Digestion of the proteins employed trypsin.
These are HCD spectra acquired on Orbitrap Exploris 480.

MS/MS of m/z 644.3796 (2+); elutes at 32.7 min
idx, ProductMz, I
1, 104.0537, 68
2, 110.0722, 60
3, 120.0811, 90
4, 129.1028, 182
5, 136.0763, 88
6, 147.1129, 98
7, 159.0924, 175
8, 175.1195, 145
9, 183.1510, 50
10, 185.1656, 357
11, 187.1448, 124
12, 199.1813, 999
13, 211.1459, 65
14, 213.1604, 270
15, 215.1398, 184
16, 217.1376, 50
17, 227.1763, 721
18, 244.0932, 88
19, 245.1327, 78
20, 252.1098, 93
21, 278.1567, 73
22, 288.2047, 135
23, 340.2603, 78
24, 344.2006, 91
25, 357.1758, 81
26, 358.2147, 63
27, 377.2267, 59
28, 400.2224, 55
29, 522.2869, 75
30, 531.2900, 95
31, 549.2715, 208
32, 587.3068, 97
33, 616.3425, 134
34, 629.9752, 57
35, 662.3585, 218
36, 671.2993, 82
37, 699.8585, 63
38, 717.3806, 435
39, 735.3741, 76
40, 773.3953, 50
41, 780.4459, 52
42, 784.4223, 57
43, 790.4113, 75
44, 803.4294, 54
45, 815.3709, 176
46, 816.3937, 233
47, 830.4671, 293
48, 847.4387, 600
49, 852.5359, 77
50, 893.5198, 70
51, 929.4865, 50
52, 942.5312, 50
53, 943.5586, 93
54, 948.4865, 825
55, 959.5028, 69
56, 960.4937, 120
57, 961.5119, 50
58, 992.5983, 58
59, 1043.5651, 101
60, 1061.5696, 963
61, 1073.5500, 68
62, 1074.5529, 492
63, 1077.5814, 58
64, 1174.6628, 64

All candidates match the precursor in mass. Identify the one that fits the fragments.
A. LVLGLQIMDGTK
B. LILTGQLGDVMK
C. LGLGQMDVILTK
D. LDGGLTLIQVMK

B - LILTGQLGDVMK.

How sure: 90%
Peak assignments:
ion	m/z
y1	147.1129
y2	278.1567
y3	377.2267
y5	549.2715
y6	662.3585
y7	790.4113
y8	847.4387
y9	948.4865
y10	1061.5696
y10^2	531.2900
y11	1174.6628
b2	227.1763
b3	340.2603
y1-H2O	129.1028
y7-NH3	773.3953
y10-H2O	1043.5651
y10-H2O^2	522.2869
b9-H2O	893.5198
a2	199.1813
internal-LT-CO	187.1448
internal-LT	215.1398
internal-LTGQ	400.2224
immonium M	104.0537